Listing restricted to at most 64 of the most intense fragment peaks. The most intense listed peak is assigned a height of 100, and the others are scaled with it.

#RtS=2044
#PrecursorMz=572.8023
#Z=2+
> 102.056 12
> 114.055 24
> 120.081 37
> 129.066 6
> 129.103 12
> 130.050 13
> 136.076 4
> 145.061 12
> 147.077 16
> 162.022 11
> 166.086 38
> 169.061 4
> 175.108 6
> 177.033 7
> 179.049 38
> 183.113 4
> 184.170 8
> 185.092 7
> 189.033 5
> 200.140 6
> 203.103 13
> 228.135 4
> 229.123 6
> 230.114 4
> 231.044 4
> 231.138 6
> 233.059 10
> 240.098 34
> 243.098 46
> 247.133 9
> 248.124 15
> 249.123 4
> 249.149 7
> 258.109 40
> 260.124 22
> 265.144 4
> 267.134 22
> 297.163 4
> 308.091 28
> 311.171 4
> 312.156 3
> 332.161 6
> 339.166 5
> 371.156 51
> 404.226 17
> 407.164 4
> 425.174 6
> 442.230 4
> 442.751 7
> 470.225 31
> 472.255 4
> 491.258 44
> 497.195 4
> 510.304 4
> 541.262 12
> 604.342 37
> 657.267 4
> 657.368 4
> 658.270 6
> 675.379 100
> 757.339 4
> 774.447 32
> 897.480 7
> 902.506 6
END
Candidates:
* (ac)-AEQVALSRTQ - firm
Modified residues: acetylation on the N-terminus
Elemental formula: C47H81N15O18
Monoisotopic mass: 1143.5884 Da
Precursor error: +1.4 ppm
Bond coverage: 9 of 9
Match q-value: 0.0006
Protein match: Glucose-6-phosphate 1-dehydrogenase X (G6pdx, Q00612)
Species: Mus musculus
Precursor neutral mass: 1143.590 Da
Stretches of unproven order: none
Matched peaks: 147.077 [y1], 248.124 [y2], 404.226 [y3], 491.258 [y4], 604.342 [y5], 675.379 [y6], 774.447 [y7], 902.506 [y8], 114.055 [b1], 243.098 [b2], 371.156 [b3], 470.225 [b4], 541.262 [b5], 897.480 [b8], 129.066 [y1-H2O], 130.050 [y1-NH3], 230.114 [y2-H2O], 657.368 [y6-H2O], 442.751 [y8-H2O++], 442.230 [a4], 200.140 [int(QV-CO)], 228.135 [int(QV)], 240.098 [int(EQ-H2O)], 258.109 [int(EQ)], 102.056 [imm E]

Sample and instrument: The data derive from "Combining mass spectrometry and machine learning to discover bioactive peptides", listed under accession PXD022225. The sample was obtained from Mus musculus. Digestion enzyme: none used. Fragmentation technique: HCD.